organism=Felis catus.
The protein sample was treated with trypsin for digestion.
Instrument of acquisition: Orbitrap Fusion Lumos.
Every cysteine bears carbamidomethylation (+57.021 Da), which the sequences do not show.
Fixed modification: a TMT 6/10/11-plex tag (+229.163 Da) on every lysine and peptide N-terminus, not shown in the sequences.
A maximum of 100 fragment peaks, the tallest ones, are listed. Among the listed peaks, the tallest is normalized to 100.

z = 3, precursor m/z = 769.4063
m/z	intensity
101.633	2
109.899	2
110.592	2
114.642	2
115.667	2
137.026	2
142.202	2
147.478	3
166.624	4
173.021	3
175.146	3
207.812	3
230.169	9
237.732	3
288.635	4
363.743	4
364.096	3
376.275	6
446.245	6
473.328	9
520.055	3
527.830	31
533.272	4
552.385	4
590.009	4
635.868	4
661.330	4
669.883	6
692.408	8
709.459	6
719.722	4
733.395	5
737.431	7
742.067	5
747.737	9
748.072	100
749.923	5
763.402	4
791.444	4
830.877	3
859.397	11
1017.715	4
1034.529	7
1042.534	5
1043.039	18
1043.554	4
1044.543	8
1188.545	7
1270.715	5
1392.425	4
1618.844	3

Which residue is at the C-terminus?
Residue: lysine (K).

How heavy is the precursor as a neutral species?
It comes to 2305.197 Da, via (m/z − 1.00728) × 3.

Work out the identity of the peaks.
376.275 (y1 +K); 473.328 (y2 +P); 363.743 (y4++ +PR); 527.830 (y7++ +INT); 1270.715 (y9 +TD); 635.868 (y9++); 692.408 (y10++ +I); 749.923 (y11++ +D); 446.245 (b2 +SE); 533.272 (b3 +S); 661.330 (b4 +Q); 709.459 (y4-NH3); 859.397 (b6-CH4SO); 1188.545 (b9-CH4SO); 748.072 (precursor-CH4SO+++); 763.402 (precursor-H2O+++); 230.169 (whole tag)

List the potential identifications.
1. SESQM[Oxidation]DITDINTPRPK - secure